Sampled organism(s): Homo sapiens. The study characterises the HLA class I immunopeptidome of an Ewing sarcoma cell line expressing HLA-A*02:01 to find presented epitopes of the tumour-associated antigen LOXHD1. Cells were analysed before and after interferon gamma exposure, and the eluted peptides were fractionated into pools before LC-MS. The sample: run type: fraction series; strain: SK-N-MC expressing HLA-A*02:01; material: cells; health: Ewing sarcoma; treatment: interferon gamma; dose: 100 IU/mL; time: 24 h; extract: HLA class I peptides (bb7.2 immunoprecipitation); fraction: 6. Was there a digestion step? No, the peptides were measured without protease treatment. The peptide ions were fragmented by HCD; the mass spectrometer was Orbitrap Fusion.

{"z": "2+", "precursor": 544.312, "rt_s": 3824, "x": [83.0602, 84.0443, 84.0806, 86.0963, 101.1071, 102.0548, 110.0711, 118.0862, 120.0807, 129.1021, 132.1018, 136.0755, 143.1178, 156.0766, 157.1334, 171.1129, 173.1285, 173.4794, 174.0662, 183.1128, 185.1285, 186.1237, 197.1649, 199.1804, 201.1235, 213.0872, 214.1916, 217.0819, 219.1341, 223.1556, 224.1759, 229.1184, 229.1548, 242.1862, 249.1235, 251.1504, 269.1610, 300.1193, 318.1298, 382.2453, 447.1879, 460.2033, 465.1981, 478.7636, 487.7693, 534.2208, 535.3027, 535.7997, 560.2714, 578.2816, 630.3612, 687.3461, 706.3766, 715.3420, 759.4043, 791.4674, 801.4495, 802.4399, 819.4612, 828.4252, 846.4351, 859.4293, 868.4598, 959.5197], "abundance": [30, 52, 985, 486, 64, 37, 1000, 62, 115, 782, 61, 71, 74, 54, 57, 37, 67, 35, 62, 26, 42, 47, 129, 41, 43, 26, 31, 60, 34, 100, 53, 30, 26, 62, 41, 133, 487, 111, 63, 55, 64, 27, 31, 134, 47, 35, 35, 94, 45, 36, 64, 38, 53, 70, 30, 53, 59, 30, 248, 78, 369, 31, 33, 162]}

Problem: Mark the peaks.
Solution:
132.1018,y1 +I
269.1610,y2 +H
382.2453,y3 +L
630.3612,y5 +TF
759.4043,y6 +E
846.4351,y7 +S
959.5197,y8 +L
242.1862,b2 +KL
706.3766,b6
819.4612,b7 +L
478.7636,b8 2+ +H
251.1504,y2-H2O
828.4252,y7-H2O
224.1759,b2-H2O
801.4495,b7-H2O
802.4399,b7-NH3
101.1071,a1
214.1916,a2
791.4674,a7
535.3027,precursor-H2O 2+
535.7997,precursor-NH3 2+
173.1285,internal LS-CO
183.1128,internal LS-H2O
201.1235,internal LS
217.0819,internal SE
249.1235,internal TF
300.1193,internal SET-H2O
318.1298,internal SET
465.1981,internal SETF
84.0443,E-H2O immonium
84.0806,K-NH3 immonium
86.0963,L/I immonium
102.0548,E immonium
110.0711,H immonium
120.0807,F immonium

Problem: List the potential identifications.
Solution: KLSETFLHI - 0.99

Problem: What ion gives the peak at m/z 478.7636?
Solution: m/z 478.7636 is assigned as b8 2+, that is, the first 8 residues (KLSETFLH), charge 2+.

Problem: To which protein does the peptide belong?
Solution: StAR-related lipid transfer protein 13 (STARD13, Q9Y3M8), residues 750 to 758.

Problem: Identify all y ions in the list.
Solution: y1, y2, y3, y5, y6, y7 and y8.